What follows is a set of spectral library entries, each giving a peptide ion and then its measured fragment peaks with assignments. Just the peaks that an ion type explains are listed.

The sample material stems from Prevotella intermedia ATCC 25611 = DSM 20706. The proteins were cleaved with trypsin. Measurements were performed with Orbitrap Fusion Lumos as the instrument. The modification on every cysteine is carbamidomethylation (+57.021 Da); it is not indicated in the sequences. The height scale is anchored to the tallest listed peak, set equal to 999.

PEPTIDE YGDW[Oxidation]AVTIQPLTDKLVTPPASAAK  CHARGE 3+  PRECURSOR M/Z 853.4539
(129.102 166) y1-H2O
(136.075 425) Imm-Y
(147.112 90) y1
(187.143 116) internal-TI-CO
(201.123 66) y2-NH3
(215.139 71) internal-TI
(218.150 82) y2
(221.091 112) b2
(242.150 78) internal-IQ
(272.160 54) y3-NH3
(274.118 58) internal-W[Oxidation]A
(289.186 63) y3
(318.107 112) b3-H2O
(336.118 228) b3
(343.197 76) internal-TIQ
(375.130 100) internal-GDW[Oxidation]
(376.218 73) y4
(389.145 70) internal-DW[Oxidation]A
(427.218 111) internal-PLTD
(446.166 113) internal-GDW[Oxidation]A
(495.255 57) internal-PPASAA
(538.193 103) b4
(544.308 108) y6
(555.312 112) internal-PLTDK
(591.219 95) b5-H2O
(609.230 128) b5
(623.351 60) y7-H2O
(641.361 999) y7
(668.397 81) internal-PLTDKL
(690.289 80) b6-H2O
(708.298 70) b6
(742.408 458) y8
(754.936 363) y15(2+)
(809.960 159) y16-H2O(2+)
(810.456 279) y16-NH3(2+)
(818.964 75) y16(2+)
(841.476 330) y9
(926.031 290) y18(2+)
(954.560 235) y10
(975.566 225) y19(2+)
(1011.083 98) y20(2+)
(1082.657 121) y11
(1197.679 101) y12
(1298.730 108) y13
(1508.863 349) y15
Certainty: 0.90

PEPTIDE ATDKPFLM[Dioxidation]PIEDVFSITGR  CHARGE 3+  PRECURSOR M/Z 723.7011
(120.080 80) Imm-F
(145.096 33) a2
(173.091 85) b2
(175.118 51) y1
(183.148 346) internal-PI-CO
(211.143 136) internal-PI
(217.133 31) internal-PF-CO
(232.140 46) y2
(235.108 28) internal-FS
(244.128 58) internal-DK
(245.076 44) internal-ED
(245.128 57) internal-PF
(270.108 28) b3-H2O
(316.162 50) y3-NH3
(333.187 189) y3
(340.186 116) internal-PIE
(358.212 62) internal-PFL
(416.213 34) b4
(446.271 155) y4
(455.213 292) internal-PIED
(459.722 68) b8-H2O(2+)
(468.728 128) b8(2+)
(517.254 57) b9(2+)
(521.242 202) internal-PFLM[Dioxidation]
(533.303 560) y5
(554.281 44) internal-PIEDV
(559.799 44) y10-H2O(2+)
(617.326 75) y11(2+)
(660.335 63) b6
(680.371 999) y6
(755.408 28) b7-H2O
(773.419 185) b7
(779.440 300) y7
(894.466 521) y8
(908.452 30) a8
(918.437 72) b8-H2O
(936.448 922) b8
(1005.500 128) y9-H2O
(1023.509 950) y9
(1136.591 86) y10
(1146.583 98) b10
(1233.644 278) y11
(1275.626 33) b11
(1390.653 150) b12
(1489.715 27) b13
Certainty: 0.90